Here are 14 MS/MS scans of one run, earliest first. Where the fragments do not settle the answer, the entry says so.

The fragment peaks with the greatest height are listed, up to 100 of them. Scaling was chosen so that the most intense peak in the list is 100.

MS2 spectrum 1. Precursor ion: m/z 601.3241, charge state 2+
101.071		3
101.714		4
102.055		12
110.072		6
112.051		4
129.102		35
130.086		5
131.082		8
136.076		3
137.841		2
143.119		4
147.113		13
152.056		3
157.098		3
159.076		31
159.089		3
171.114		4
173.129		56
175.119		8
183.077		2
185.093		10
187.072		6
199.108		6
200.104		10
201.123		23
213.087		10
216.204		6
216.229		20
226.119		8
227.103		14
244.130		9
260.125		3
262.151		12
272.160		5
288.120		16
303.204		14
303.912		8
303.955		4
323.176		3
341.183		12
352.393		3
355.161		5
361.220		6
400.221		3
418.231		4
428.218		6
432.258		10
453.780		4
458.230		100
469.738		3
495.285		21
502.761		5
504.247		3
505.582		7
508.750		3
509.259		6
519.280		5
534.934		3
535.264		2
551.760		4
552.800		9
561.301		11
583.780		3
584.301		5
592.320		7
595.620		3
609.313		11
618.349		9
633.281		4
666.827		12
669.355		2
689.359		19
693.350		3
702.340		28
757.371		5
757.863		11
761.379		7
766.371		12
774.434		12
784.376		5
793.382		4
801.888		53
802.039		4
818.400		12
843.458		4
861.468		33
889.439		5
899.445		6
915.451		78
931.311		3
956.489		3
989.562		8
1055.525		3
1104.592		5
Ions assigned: y1+ at 147.11; y3+ at 303.20; y4+ at 418.23; y5+ at 519.28; y6+ at 618.35; y8+ at 774.43; y9+ at 861.47; y10+ at 989.56; y10++ at 495.29; y11+ at 1104.59; y11++ at 552.80; b2+ at 213.09; b3+ at 341.18; b4+ at 428.22; b6+ at 584.30; b9+ at 899.45; b11+ at 1055.53; y1-H2O+ at 129.10; y1-NH3+ at 130.09; y4-H2O+ at 400.22; y9-H2O+ at 843.46; b3-H2O+ at 323.18; b10-H2O++ at 469.74; a2+ at 185.09; prec-H2O++ at 592.32; internal-SGV-H2O at 226.12; internal-SGV at 244.13
Leading candidate: PDKSGVVTDGVK
Confidence: 0.99
Other contenders: nothing close
Elemental formula: C51H88N14O19; Monoisotopic mass: 1200.6350 Da; Mass error: -1.1 ppm; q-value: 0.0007; Residues the ladder does not order: G5-V6, G10-V11

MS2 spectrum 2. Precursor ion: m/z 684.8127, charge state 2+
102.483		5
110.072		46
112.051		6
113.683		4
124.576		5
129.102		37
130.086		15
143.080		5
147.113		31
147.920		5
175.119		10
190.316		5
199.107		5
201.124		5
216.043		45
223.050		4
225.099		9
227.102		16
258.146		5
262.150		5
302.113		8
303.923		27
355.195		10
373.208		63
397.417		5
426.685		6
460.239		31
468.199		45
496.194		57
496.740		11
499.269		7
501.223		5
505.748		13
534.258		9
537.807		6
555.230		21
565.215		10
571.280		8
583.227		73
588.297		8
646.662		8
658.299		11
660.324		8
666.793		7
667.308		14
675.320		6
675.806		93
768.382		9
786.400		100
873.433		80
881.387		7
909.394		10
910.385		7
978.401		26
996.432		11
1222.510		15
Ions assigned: y1+ at 147.11; y3+ at 373.21; y4+ at 460.24; y5+ at 588.30; y7+ at 786.40; y8+ at 873.43; y9++ at 505.75; y10++ at 534.26; b3+ at 302.11; b5+ at 496.19; b6+ at 583.23; b9+ at 909.39; b12+ at 1222.51; y1-H2O+ at 129.10; y1-NH3+ at 130.09; y2-H2O+ at 258.15; y3-H2O+ at 355.20; y5-NH3+ at 571.28; y7-H2O+ at 768.38; y9-H2O++ at 496.74; b6-H2O+ at 565.22; b10-H2O+ at 978.40; a5+ at 468.20; a6+ at 555.23; a9+ at 881.39; prec-H2O++ at 675.81; internal-PT at 199.11; internal-HS at 225.10; internal-PE at 227.10; H immonium at 110.07
Leading candidate: FN(-nh3)GGHSPTQSPEK
Confidence: 0.70
Other contenders: nothing close

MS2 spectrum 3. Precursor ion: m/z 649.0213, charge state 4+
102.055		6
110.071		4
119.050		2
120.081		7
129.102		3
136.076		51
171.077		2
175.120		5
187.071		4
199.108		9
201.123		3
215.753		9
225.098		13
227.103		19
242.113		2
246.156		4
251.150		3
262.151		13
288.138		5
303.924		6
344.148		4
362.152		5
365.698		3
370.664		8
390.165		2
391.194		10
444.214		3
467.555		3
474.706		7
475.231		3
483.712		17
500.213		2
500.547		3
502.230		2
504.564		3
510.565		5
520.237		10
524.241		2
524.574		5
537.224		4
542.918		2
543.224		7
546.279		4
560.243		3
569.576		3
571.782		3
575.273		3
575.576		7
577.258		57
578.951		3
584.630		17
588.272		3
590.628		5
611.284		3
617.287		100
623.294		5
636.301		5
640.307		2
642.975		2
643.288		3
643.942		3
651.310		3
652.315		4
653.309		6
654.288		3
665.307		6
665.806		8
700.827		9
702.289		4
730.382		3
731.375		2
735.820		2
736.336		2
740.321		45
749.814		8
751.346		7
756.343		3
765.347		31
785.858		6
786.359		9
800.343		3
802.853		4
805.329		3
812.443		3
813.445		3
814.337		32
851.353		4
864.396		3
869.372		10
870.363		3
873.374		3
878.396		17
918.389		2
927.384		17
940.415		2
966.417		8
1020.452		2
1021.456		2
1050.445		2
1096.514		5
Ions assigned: y1+ at 175.12; y2+ at 262.15; y3+ at 391.19; y4+ at 520.24; y5+ at 577.26; y6+ at 740.32; y6++ at 370.66; y7+ at 869.37; y8+ at 966.42; y8++ at 483.71; b2+ at 225.10; b5+ at 546.28; b12++ at 749.81; b12+++ at 500.21; b13++ at 814.34; b13+++ at 543.22; b14+++ at 575.58; b15++ at 927.38; y4-H2O+ at 502.23; y7-H2O+ at 851.35; y8-H2O++ at 474.71; b3-H2O+ at 344.15; b10-H3PO4++ at 571.78; b11-H3PO4++ at 636.30; b12-H3PO4++ at 700.83; b13-H3PO4++ at 765.35; b13-H2O++ at 805.33; b15-H3PO4++ at 878.40; internal-GE at 187.07; internal-EP-CO at 199.11; internal-EP at 227.10; internal-HL at 251.15; internal-PEY at 390.17; E immonium at 102.06; H immonium at 110.07; Y immonium at 136.08; b12+++ isotope at 500.55
Leading candidate: SHHLAHYRAS(ph)EEEPEYGEESR
Confidence: 0.95
Other contenders: nothing close
Elemental formula: C106H154N33O42P; Monoisotopic mass: 2592.0667 Da; Mass error: -4.1 ppm; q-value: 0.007; Organism: Mus musculus; Residues the ladder does not order: S1-H2, H3-A5, H6-E12

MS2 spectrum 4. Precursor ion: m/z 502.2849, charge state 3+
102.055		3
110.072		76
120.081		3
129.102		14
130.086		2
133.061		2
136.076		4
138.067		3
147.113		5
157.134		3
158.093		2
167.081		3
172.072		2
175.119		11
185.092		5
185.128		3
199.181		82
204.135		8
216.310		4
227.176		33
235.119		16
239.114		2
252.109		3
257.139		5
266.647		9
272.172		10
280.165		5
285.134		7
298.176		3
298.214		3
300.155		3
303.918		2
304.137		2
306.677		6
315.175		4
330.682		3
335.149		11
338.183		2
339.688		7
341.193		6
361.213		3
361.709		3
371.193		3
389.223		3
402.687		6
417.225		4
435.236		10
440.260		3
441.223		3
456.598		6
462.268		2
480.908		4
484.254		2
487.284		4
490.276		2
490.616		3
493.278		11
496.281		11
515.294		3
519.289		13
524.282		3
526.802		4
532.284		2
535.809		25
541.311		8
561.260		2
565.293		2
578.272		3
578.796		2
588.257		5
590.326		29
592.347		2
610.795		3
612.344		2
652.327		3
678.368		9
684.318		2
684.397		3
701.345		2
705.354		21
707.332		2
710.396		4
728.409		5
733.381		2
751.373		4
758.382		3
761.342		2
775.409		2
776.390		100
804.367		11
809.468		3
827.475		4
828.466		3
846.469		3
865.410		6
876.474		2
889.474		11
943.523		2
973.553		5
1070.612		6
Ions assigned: y1+ at 147.11; y2+ at 204.14; y3+ at 341.19; y4+ at 440.26; y5+ at 541.31; y6+ at 678.37; y6++ at 339.69; y7++ at 389.22; y9+ at 973.55; y9++ at 487.28; y10+ at 1070.61; y10++ at 535.81; y11++ at 592.35; y13++ at 684.40; y13+++ at 456.60; b2+ at 235.12; b4+ at 435.24; b5+ at 532.28; b5++ at 266.65; b6++ at 315.18; b7+ at 728.41; b8+ at 827.48; y1-H2O+ at 129.10; y1-NH3+ at 130.09; y5-NH3+ at 524.28; y6-H2O++ at 330.68; y10-H2O++ at 526.80; b3-H2O+ at 304.14; b4-H2O+ at 417.23; b7-H2O+ at 710.40; b8-H2O+ at 809.47; prec-H2O+++ at 496.28; internal-PSL-H2O at 280.17; internal-PSL at 298.18; internal-VHT at 338.18; H immonium at 110.07
Leading candidate: HPSLPPVVHTVHGK
Confidence: 0.99
Other contenders: nothing close
Elemental formula: C69H109N21O17; Monoisotopic mass: 1503.8310 Da; Mass error: +1.2 ppm; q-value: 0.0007; Organism: Mus musculus; Specificity: one end was not made by the enzyme; Residues the ladder does not order: none

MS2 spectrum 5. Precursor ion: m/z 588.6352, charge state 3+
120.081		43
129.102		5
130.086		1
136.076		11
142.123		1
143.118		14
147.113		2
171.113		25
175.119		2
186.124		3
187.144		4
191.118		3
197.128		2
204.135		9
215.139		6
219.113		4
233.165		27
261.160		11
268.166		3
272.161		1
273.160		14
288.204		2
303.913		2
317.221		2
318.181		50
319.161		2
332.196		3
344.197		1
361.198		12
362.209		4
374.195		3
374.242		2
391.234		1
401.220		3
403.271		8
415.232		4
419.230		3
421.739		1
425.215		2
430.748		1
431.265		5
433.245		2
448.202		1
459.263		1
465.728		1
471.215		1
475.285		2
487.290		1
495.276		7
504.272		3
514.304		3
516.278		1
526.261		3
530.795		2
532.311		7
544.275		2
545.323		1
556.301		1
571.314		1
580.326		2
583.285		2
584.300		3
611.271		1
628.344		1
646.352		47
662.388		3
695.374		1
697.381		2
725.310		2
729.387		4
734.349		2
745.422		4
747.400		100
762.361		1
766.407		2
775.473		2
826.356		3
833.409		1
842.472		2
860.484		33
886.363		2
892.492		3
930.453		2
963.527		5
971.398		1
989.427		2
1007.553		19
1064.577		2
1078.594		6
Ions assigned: y1+ at 147.11; y2+ at 204.14; y3+ at 319.16; y4+ at 448.20; y5+ at 611.27; y6+ at 725.31; y7+ at 826.36; y8+ at 989.43; b2+ at 186.12; b6+ at 662.39; b7+ at 775.47; y1-H2O+ at 129.10; y1-NH3+ at 130.09; Y immonium at 136.08
Leading candidate: GKYVTLIYTNYEN(deam)GK
Confidence: 0.90
Other contenders: nothing close
Elemental formula: C81H122N18O26; Monoisotopic mass: 1762.8778 Da; Mass error: +3.4 ppm; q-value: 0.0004; Organism: Mus musculus; Residues the ladder does not order: G1-K2, Y3-L6

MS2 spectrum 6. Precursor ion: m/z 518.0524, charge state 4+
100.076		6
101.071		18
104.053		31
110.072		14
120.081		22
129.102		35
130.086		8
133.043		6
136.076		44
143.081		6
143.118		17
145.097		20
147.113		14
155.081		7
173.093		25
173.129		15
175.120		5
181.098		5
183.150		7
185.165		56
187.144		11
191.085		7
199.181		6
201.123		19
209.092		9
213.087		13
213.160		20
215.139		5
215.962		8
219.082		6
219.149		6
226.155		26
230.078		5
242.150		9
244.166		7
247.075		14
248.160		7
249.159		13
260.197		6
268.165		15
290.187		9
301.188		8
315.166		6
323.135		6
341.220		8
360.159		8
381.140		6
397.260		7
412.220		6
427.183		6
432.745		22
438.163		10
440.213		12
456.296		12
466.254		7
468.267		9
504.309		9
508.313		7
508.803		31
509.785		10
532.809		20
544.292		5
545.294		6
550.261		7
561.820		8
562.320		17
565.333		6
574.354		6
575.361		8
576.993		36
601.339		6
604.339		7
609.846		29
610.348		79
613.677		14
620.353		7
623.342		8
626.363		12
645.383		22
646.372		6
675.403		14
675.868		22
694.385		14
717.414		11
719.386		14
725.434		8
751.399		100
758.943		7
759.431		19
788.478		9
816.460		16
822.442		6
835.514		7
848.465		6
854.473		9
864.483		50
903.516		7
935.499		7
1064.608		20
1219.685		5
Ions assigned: y1+ at 147.11; y2+ at 260.20; y3+ at 397.26; y5+ at 626.36; y6+ at 725.43; y7+ at 854.47; y9+ at 1064.61; y9++ at 532.81; y11++ at 645.38; y14++ at 758.94; y15++ at 816.46; y16+++ at 576.99; b2+ at 213.16; b3+ at 341.22; y1-H2O+ at 129.10; y1-NH3+ at 130.09; a2+ at 185.17; Q immonium at 101.07; H immonium at 110.07
Leading candidate: VIQPN(deam)GGIPKPLEVTQHLK
Confidence: 0.75
Other contenders: VIQPNGGIPKPLEVTQHLK via the M+1 peak 0.20
The extra dalton could be deamidation or an isotope peak.

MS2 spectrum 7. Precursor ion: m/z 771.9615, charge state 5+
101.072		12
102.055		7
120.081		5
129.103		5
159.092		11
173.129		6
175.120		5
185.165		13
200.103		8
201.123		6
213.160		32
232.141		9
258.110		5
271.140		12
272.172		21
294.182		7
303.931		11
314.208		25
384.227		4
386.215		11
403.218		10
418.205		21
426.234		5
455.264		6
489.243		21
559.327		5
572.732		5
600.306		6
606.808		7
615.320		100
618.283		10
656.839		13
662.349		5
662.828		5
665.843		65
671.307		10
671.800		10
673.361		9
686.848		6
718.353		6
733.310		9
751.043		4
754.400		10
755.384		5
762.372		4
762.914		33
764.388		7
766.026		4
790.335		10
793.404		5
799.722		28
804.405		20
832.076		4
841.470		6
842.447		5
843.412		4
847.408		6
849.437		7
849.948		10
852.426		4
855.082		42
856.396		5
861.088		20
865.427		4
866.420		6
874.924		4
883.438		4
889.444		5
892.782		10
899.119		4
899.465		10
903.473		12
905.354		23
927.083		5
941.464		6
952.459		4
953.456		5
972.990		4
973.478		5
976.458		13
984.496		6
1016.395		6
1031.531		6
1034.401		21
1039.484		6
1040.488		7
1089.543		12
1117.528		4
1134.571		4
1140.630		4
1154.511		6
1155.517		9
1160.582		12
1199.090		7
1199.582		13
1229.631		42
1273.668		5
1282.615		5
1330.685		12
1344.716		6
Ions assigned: y1+ at 175.12; y2+ at 232.14; y4+ at 418.21; y5+ at 489.24; y6+ at 618.28; y7+ at 733.31; y8+ at 790.34; y9+ at 905.35; y10+ at 1034.40; b14++ at 874.92; b16++ at 972.99; b19++ at 1134.57; b20++ at 1199.09; b20+++ at 799.72; b21+++ at 832.08; b22+++ at 861.09; b24+++ at 941.46; b25+++ at 984.50; y10-H2O+ at 1016.40; y11-H2O++ at 572.73; b22-NH3++ at 1282.62; internal-EAG at 258.11; internal-PSIQ at 426.23; internal-NVQI at 455.26; Q immonium at 101.07; E immonium at 102.06; F immonium at 120.08; b20++ isotope at 1199.58
Leading candidate: DYNVQIKFPDREENPVHSVEPSIQEN(deam)GDEAGEGR
Confidence: 0.90
Other contenders: nothing close
Elemental formula: C163H247N47O62; Monoisotopic mass: 3854.7620 Da; Mass error: +2.4 ppm; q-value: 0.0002; Organism: Mus musculus; Residues the ladder does not order: D1-N14, P15-V16, H17-V19, I23-Q24, G31-E32

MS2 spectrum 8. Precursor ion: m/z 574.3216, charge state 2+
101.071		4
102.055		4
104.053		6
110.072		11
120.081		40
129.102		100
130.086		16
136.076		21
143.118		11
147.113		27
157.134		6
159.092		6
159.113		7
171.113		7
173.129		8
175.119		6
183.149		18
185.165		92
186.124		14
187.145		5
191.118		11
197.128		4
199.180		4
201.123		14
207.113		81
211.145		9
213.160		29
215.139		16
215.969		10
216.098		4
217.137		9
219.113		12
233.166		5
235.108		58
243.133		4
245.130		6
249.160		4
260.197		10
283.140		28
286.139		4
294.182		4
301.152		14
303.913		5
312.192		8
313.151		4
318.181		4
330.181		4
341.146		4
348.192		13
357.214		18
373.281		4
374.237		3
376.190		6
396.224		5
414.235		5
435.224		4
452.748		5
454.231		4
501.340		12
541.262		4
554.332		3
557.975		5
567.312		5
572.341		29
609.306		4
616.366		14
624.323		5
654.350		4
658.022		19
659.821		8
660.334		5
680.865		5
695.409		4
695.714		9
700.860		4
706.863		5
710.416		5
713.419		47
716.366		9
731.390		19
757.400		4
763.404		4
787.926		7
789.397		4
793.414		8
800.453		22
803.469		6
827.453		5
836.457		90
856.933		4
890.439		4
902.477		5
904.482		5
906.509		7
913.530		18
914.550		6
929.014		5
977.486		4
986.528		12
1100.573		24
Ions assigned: y1+ at 147.11; y2+ at 260.20; y3+ at 373.28; y4+ at 501.34; y5+ at 616.37; y6+ at 713.42; y6++ at 357.21; y7+ at 800.45; y8+ at 913.53; b2+ at 235.11; b3+ at 348.19; b4+ at 435.22; y1-H2O+ at 129.10; y1-NH3+ at 130.09; b3-H2O+ at 330.18; a2+ at 207.11; internal-PN(deam)Q at 341.15; internal-PN(deam)QI at 454.23; internal-PN(deam)QIL at 567.31; Q immonium at 101.07; F immonium at 120.08
Leading candidate: SFLSPN(deam)QILK
Confidence: 0.98
Other contenders: nothing close
Elemental formula: C53H86N12O16; Monoisotopic mass: 1146.6285 Da; Mass error: +0.1 ppm; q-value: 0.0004; Organism: Mus musculus; Residues the ladder does not order: S1-F2

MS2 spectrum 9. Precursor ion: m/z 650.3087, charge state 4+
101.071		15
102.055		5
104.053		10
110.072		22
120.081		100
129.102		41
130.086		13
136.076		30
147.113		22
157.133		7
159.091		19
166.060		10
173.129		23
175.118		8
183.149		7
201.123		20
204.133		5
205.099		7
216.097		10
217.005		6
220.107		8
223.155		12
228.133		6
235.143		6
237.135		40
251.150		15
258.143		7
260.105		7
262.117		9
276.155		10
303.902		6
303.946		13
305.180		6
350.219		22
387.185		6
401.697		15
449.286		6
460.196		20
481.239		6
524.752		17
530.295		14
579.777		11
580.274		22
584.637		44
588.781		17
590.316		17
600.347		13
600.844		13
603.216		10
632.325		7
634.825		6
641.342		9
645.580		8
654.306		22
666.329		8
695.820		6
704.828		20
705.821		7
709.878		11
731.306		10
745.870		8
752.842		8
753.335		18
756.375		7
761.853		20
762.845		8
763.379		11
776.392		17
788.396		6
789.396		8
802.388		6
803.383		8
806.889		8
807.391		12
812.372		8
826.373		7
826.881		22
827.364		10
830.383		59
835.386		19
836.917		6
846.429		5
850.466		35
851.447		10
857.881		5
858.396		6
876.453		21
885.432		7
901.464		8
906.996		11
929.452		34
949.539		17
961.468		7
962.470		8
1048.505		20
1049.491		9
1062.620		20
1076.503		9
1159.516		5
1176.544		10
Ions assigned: y1+ at 147.11; y2+ at 276.16; y5+ at 590.32; y6+ at 776.39; y8+ at 961.47; y8++ at 481.24; y9+ at 1048.51; y9++ at 524.75; y10+ at 1176.54; y10++ at 588.78; y11++ at 654.31; y12++ at 704.83; y13++ at 761.85; y14++ at 835.39; b5+ at 603.22; b6+ at 731.31; b7+ at 830.38; b8+ at 929.45; b9+ at 1076.50; y1-H2O+ at 129.10; y1-NH3+ at 130.09; y2-H2O+ at 258.14; y3-H2O+ at 387.19; y10-NH3+ at 1159.52; y10-H2O++ at 579.78; y10-NH3++ at 580.27; y12-H2O++ at 695.82; y13-H2O++ at 752.84; y13-NH3++ at 753.34; y14-H2O++ at 826.37; y14-NH3++ at 826.88; b7-H2O+ at 812.37; a7+ at 802.39; internal-NT at 216.10; internal-MQ at 260.11; internal-FN at 262.12; Q immonium at 101.07; E immonium at 102.06; M immonium at 104.05; F immonium at 120.08; W immonium at 159.09; y8+ isotope at 962.47
Leading candidate: FD(-h2o)GWDKVVFNTMQSGQWGKEEK
Confidence: 0.45
Other contenders: FDGWD(-h2o)KVVFNTMQSGQWGKEEK 0.45
Same sequence; the site is what is uncertain.
Organism: Mus musculus

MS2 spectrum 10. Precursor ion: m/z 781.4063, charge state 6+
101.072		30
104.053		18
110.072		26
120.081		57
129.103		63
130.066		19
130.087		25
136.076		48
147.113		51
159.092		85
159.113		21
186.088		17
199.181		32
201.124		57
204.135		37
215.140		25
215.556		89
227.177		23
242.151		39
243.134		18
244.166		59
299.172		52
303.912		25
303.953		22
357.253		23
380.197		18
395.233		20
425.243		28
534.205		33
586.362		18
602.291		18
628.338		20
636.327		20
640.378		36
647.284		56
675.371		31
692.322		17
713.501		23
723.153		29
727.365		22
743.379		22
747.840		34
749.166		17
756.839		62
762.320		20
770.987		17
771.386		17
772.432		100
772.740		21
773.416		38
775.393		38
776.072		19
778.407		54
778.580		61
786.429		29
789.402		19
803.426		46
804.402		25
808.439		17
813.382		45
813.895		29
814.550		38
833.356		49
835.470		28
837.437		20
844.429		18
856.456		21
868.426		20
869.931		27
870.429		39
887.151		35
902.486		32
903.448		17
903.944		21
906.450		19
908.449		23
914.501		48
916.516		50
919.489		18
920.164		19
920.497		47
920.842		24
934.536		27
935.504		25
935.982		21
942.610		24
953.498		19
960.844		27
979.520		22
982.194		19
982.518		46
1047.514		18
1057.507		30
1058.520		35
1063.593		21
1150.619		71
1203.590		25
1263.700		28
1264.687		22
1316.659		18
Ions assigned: y1+ at 147.11; y6+ at 713.50; y6++ at 357.25; y7+ at 814.55; y8+ at 942.61; y14++ at 808.44; y16++ at 902.49; y24+++ at 887.15; y25+++ at 920.16; y26+++ at 982.19; b2+ at 243.13; b3+ at 380.20; b11++ at 692.32; b12++ at 756.84; b13++ at 813.38; b14++ at 869.93; b19+++ at 789.40; y1-H2O+ at 129.10; y1-NH3+ at 130.09; y18-H2O++ at 979.52; y21-NH3++ at 1150.62; b7-NH3+ at 908.45; b12-H2O++ at 747.84; a2+ at 215.14; prec-NH3^6 at 778.41; Q immonium at 101.07; M immonium at 104.05; H immonium at 110.07; F immonium at 120.08; W immonium at 159.09; prec-NH3^6 isotope at 778.58; b14++ isotope at 870.43; y25+++ isotope at 920.50
Leading candidate: EIHQFNRDVEDEILWVGERMPLATSTDHGHNLQTVQLLIK via the M+1 peak
Confidence: 0.85
Other contenders: nothing close
Elemental formula: C206H325N59O64S; Monoisotopic mass: 4681.3711 Da; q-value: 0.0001; Organism: Mus musculus; Residues the ladder does not order: E1-I2, Q4-D11, G17-R19, M20-T24, S25-T26, D27-L32, V35-I39

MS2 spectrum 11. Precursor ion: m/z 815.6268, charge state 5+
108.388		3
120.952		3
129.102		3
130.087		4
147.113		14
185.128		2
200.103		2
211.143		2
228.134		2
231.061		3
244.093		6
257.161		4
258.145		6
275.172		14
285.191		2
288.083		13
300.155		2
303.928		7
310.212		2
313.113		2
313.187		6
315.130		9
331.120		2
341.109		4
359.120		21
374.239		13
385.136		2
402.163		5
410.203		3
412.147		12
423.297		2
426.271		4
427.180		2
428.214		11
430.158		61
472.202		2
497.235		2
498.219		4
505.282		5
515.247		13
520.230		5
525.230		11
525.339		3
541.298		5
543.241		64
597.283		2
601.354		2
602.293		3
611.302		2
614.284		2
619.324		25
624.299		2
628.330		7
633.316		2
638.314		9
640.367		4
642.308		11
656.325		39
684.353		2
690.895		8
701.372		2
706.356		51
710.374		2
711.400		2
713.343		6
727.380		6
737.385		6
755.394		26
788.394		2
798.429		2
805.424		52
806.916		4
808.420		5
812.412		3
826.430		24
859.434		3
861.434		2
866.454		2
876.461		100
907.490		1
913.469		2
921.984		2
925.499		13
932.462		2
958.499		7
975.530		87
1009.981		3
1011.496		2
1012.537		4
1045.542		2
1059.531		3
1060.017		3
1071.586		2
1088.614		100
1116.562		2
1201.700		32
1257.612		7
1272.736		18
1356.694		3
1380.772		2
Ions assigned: y8+ at 861.43; y9+ at 958.50; y10+ at 1071.59; y13+ at 1380.77; y13++ at 690.90; b2+ at 258.15; b14++ at 866.45; b17++ at 1009.98; b18++ at 1059.53
Leading candidate: EKEYLQTLHFDTLLDDGVINM(ox)SIPIVLPVSADDKAR via the M+2 peak
Confidence: 0.25
Other contenders: EKEYLQTLHFDTLLDDGVIN(deam)M(ox)SIPIVLPVSADDKAR via the M+1 peak 0.10
The extra dalton could be deamidation or an isotope peak.

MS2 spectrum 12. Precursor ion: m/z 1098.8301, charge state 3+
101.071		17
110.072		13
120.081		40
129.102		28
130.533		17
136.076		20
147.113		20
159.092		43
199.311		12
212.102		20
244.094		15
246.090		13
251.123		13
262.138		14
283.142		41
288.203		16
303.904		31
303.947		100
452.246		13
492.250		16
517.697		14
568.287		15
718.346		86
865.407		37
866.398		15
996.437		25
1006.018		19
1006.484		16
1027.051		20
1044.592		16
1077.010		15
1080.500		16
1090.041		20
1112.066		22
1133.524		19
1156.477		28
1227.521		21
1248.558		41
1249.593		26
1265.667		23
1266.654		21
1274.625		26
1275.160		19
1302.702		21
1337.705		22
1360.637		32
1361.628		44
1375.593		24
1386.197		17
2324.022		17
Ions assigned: y1+ at 147.11; y2+ at 262.14; y4+ at 492.25; y6+ at 718.35; y7+ at 865.41; y8+ at 996.44; y9+ at 1156.48; y10+ at 1227.52; y1-H2O+ at 129.10; Q immonium at 101.07; H immonium at 110.07; F immonium at 120.08; W immonium at 159.09
Leading candidate: WNQFTLLGHSFGGC(cam)VGGTFAC(cam)MFPEMVDK via the M+1 peak
Confidence: 0.85
Other contenders: nothing close
Elemental formula: C148H213N37O41S4; Monoisotopic mass: 3292.4603 Da; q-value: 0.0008; Organism: Mus musculus; Residues the ladder does not order: W1-F19, P24-E25, M26-V27

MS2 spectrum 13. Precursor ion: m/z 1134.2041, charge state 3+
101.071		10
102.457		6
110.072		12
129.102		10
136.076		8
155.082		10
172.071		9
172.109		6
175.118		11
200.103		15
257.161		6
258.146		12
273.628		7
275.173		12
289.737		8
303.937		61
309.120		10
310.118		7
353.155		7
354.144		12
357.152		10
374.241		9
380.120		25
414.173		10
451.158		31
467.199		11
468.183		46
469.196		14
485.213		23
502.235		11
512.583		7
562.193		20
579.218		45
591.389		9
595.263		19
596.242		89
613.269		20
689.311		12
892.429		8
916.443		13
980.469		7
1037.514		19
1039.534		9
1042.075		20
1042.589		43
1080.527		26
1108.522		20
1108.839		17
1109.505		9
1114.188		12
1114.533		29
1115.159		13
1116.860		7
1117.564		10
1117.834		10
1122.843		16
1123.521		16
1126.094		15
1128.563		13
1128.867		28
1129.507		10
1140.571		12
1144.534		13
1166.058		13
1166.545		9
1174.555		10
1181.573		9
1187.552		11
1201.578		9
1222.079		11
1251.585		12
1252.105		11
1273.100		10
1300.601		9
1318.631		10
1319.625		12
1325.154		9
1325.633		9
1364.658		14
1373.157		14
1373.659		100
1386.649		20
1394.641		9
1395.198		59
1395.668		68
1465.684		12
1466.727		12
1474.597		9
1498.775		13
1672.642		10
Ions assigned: y2+ at 275.17; y3+ at 374.24; y8+ at 1080.53; y9+ at 1181.57; y10+ at 1318.63; y11+ at 1465.68; y19++ at 1222.08; y22++ at 1394.64; b2+ at 200.10; b5+ at 485.21; b6+ at 613.27; y1-H2O+ at 129.10; y2-H2O+ at 257.16; y2-NH3+ at 258.15; b4-H2O+ at 353.16; b4-NH3+ at 354.14; b5-H2O+ at 467.20; b5-NH3+ at 468.18; b6-H2O+ at 595.26; b6-NH3+ at 596.24; a1+ at 101.07; a2+ at 172.11; internal-NNQ at 357.15; internal-GNNQ at 414.17; internal-PFTLDD at 689.31; H immonium at 110.07; Y immonium at 136.08; y10+ isotope at 1319.63
Leading candidate: QAGNNQPFTLDDVQYMIFHTPFC(cam)K(carb)MVQK
Confidence: 0.40
Other contenders: nothing close

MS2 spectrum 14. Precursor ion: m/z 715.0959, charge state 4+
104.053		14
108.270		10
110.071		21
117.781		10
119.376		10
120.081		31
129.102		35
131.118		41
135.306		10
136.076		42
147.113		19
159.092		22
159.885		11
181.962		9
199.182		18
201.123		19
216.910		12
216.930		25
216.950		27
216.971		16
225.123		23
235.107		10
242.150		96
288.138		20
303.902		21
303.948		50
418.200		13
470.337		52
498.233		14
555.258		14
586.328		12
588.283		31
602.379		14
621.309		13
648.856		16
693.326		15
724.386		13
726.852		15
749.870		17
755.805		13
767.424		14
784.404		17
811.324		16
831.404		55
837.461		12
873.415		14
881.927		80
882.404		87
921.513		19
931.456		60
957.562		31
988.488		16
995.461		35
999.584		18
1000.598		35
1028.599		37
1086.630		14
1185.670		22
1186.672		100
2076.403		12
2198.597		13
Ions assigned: y1+ at 147.11; y7++ at 418.20; y12++ at 693.33; y13++ at 749.87; y14++ at 831.40; y15++ at 881.93; y15+++ at 588.28; y16++ at 931.46; y16+++ at 621.31; b9+ at 995.46; b9++ at 498.23; y1-H2O+ at 129.10; y15-NH3++ at 873.42; H immonium at 110.07; Y immonium at 136.08
Leading candidate: EC(cam)HGLVDALVTYINHALDVGKC(cam)EDK via the M+1 peak
Confidence: 0.90
Other contenders: nothing close
Elemental formula: C122H194N34O41S2; Monoisotopic mass: 2855.3582 Da; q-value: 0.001; Organism: Mus musculus; Residues the ladder does not order: E1-L9, N14-D18, V19-D24

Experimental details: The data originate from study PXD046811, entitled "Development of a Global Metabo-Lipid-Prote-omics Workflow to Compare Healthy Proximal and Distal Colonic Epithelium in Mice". The sample was prepared from Mus musculus. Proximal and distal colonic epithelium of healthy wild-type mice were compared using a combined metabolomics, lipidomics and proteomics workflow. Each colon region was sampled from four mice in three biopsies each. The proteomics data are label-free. Conditions of this sample: genotype: wild type; health: healthy. The peptides come from proteins digested with trypsin. How were the spectra acquired? On Q Exactive HF-X, using HCD.